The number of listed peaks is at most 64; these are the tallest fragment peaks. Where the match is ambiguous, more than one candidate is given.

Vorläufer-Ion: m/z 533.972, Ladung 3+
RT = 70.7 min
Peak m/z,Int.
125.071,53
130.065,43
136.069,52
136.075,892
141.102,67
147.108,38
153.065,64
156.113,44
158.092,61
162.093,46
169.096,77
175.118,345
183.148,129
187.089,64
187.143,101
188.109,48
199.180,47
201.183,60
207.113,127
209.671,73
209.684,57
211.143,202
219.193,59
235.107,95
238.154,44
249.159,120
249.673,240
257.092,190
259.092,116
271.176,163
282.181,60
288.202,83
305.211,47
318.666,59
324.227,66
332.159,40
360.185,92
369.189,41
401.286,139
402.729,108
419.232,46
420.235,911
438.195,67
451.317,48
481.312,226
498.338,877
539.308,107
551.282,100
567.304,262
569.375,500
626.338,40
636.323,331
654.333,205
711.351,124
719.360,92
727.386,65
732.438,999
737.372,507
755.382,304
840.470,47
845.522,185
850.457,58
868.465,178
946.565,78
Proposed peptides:
#1 (itraq8)-DFSTLYAPLIR: firm
Mods: an iTRAQ 8-plex tag on the N-terminus
Elemental formula: C68[13C]7H118N17[15N]O20
Calculated mass: 1598.8975 Da
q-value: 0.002
Observed mass: 1598.894 Da
Peptide ends: one end was not made by the enzyme
Ions assigned:
136.075 → imm Y
141.102 → int(AP-28)
158.092 → y1-17
169.096 → int(AP)
175.118 → y1
183.148 → int(PL-28)
207.113 → int(FS-28)
211.143 → int(PL)
235.107 → int(FS)
249.673 → y4^2
271.176 → y2-17
282.181 → int(APL)
288.202 → y2
305.211 → tag ion
324.227 → int(PLI)
332.159 → int(YAP)
401.286 → y3
420.235 → b1
481.312 → y4-17
498.338 → y4
539.308 → a2
567.304 → b2
569.375 → y5
626.338 → a3
636.323 → b3-18
654.333 → b3
727.386 → a4
732.438 → y6
737.372 → b4-18
755.382 → b4
840.470 → a5
845.522 → y7
850.457 → b5-18
868.465 → b5
946.565 → y8

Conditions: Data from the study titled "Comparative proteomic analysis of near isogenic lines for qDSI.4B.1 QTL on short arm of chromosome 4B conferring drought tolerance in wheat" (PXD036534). The sample was obtained from Triticum aestivum. Conditions of this sample: strain: near-isogenic line pair qDSI.4B.1-8; material: flag leaf; time: 7 days after anthesis; fraction: 8. For digestion, trypsin was used. The instrument was Q Exactive HF.